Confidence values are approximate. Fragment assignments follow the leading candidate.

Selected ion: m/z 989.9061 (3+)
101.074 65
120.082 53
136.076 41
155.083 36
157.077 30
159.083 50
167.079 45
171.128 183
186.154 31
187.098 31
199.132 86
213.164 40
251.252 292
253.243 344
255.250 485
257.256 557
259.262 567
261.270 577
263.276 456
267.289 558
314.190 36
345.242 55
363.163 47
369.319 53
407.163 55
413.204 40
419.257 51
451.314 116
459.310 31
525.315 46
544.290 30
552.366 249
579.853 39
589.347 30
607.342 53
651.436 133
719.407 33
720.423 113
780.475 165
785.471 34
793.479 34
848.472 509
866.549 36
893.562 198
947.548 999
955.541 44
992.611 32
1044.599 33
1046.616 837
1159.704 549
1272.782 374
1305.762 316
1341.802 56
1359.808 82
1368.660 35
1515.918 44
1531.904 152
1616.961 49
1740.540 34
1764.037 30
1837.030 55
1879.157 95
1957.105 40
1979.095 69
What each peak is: 451.314 is y1 +K[TMTpro]; 552.366 is y2 +T; 651.436 is y3 +V; 780.475 is y4 +E; 893.562 is y5 +L; 1305.762 is y9; 419.257 is b1 +[TMTpro]-N; 607.342 is b3 +TS; 720.423 is b4 +I; 848.472 is b5 +Q; 947.548 is b6 +V; 1046.616 is b7 +V; 1159.704 is b8 +L; 1272.782 is b9 +L; 1359.808 is b10 +S; 1531.904 is b12 +AT; 1341.802 is b10-H2O; 413.204 is int. PTDV
Assignment: [TMTpro]-NTSIQVVLLSATMPTDVLEVTK[TMTpro]
Estimated confidence: 0.99
Also possible: none
Modifications: a TMTpro tag on the N-terminus and a TMTpro tag on K22 | Mass error: +3.6 ppm | Cleavages seen: 16 of 21 | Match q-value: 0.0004 | Source protein: RNA helicase (Eif4a2, A0A9J7FU33) | Residues: 206-227

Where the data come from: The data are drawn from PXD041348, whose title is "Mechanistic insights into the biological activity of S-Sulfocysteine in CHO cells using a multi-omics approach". Species sampled: Cricetulus griseus. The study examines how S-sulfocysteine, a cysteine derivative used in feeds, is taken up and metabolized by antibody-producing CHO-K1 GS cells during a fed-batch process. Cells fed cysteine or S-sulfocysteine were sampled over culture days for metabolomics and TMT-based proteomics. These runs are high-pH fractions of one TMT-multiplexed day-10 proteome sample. The sample: run type: fraction series; strain: CHO-K1 GS; material: cells; extract: tryptic peptides, high pH reversed-phase fraction; fraction: fraction 4. The protease here was trypsin. Instrument used: timsTOF Pro.